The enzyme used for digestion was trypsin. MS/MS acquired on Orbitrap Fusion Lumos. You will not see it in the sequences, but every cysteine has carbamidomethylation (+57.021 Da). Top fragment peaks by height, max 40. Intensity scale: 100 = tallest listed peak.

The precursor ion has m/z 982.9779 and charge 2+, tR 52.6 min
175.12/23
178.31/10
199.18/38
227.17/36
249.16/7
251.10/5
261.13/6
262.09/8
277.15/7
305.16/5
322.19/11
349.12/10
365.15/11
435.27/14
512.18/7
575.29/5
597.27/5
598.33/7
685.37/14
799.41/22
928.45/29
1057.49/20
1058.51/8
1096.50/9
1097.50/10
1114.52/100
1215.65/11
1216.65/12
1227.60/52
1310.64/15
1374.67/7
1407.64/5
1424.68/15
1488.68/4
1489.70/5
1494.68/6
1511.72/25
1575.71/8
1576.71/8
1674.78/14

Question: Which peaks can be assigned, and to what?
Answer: 175.12 = y1 +R | 322.19 = y2 +F | 435.27 = y3 +L | 598.33 = y4 +Y | 685.37 = y5 +S | 799.41 = y6 +N | 928.45 = y7 +E | 1057.49 = y8 +E | 1114.52 = y9 +G | 1227.60 = y10 +I | 1488.68 = y12 +NM[Oxidation] | 1575.71 = y13 +S | 227.17 = b2 +IL | 305.16 = y2-NH3 | 1096.50 = y9-H2O | 1097.50 = y9-NH3 | 1310.64 = y11-CH4SO | 1424.68 = y12-CH4SO | 1511.72 = y13-CH4SO | 1674.78 = y14-CH4SO | 199.18 = a2 | 249.16 = LY-CO internal | 251.10 = YS internal | 261.13 = M[Oxidation]I internal | 262.09 = NM[Oxidation] internal | 277.15 = LY internal | 349.12 = SNM[Oxidation] internal | 365.15 = YSN internal | 512.18 = YSNM[Oxidation] internal | 1489.70 = y12 13C | 1576.71 = y13 13C

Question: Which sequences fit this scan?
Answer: ILYSNM[Oxidation]IGEENSYLFR
How sure: confident, 99%
Not ruled out: nothing close

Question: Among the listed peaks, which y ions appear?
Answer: y1, y2, y3, y4, y5, y6, y7, y8, y9, y10, y12 and y13.

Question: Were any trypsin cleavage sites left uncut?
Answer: Zero missed sites.

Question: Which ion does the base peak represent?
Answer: Peak m/z 1114.52 -> y9: the last 9 residues (GEENSYLFR), charge 1+.